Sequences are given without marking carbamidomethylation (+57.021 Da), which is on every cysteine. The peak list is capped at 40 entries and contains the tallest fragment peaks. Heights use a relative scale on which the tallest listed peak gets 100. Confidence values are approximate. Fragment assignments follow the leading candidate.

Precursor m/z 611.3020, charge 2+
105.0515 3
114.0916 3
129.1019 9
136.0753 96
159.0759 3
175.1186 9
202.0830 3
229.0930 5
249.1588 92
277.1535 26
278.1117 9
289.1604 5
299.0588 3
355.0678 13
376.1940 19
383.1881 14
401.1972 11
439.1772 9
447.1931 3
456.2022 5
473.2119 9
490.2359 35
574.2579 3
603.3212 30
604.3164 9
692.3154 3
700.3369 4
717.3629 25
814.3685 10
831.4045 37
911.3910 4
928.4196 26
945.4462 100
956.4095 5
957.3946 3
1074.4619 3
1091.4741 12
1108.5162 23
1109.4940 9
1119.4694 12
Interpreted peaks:
y1+: 175.1186
y2+: 289.1604
y3+: 376.1940
y4+: 490.2359
y5+: 603.3212
y6+: 717.3629
y7+: 831.4045
y8+: 945.4462
y9+: 1108.5162
b2+: 277.1535
y4-NH3+: 473.2119
y6-NH3+: 700.3369
y7-NH3+: 814.3685
y8-NH3+: 928.4196
y9-NH3+: 1091.4741
a2+: 249.1588
internal-NS: 202.0830
internal-NN: 229.0930
internal-YN: 278.1117
Imm-Y: 136.0753
Possible peptides:
1. IYNNNLNSNR, probability 99%
Mods: none; Molecular formula: C50H80N18O18; Monoisotopic mass: 1220.5898 Da; Bond coverage: 9 of 9; Neutral mass: 1220.589 Da; Residues the ladder does not order: none

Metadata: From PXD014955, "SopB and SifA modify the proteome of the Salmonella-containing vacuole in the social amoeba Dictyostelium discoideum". Species listed for the study: Dictyostelium discoideum and Salmonella enterica subsp. enterica serovar Typhimurium str. 14028S. Conditions of this sample: fraction: gel slice 7. For digestion, trypsin was used. Spectra were recorded on Q Exactive using HCD fragmentation.